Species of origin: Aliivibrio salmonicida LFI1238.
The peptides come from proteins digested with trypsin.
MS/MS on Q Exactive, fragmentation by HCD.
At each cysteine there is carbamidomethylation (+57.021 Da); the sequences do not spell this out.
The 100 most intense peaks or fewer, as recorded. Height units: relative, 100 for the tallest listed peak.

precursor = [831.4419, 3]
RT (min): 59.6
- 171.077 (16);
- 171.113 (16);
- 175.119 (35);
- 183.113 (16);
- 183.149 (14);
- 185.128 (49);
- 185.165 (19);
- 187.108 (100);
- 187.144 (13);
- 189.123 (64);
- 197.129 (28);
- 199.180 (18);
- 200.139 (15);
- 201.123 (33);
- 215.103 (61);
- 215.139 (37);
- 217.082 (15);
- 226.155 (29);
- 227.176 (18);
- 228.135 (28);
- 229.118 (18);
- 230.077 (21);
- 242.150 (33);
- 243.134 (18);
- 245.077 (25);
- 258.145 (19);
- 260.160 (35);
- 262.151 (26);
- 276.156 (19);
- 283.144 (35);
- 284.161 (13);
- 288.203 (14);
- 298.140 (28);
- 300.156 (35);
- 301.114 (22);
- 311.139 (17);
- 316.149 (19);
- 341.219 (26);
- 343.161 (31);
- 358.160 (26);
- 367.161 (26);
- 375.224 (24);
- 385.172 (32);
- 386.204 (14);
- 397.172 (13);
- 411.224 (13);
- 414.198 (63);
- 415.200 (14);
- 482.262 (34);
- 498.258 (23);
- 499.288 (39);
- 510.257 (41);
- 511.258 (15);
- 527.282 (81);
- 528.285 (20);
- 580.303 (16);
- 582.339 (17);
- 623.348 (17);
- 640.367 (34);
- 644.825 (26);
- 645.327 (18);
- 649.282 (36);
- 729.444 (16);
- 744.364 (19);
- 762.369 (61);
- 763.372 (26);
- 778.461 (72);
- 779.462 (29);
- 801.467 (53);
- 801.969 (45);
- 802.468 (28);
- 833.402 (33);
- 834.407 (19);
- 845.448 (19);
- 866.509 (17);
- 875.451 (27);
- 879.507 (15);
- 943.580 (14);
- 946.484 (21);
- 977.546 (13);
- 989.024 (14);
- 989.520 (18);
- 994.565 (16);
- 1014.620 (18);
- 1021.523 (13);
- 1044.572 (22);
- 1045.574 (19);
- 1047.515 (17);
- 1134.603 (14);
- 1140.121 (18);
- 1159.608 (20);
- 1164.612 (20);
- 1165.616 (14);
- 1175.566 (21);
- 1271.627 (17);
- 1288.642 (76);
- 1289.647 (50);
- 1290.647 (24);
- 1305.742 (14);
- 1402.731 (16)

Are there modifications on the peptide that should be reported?
No, none to report.

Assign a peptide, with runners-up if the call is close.
DVTSLMEDPKAYQATIQLLVEK
Confidence: 99%

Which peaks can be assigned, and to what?
a2 (187.108); b2 (215.103); y2-H2O (258.145); y2 (276.156); b3-H2O (298.140); b3 (316.149); y3 (375.224); b4-H2O (385.172); b5-H2O (498.258); y6 (729.444); y14++ (801.467); y14++ M+1 (801.969); y14++ M+2 (802.468); y8 (943.580); y17++ (989.024); y17++ M+1 (989.520); y9 (1014.620); y11 (1305.742)

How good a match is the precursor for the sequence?
The theoretical value, m/z 831.4366, yields a relative error of +6.4 ppm.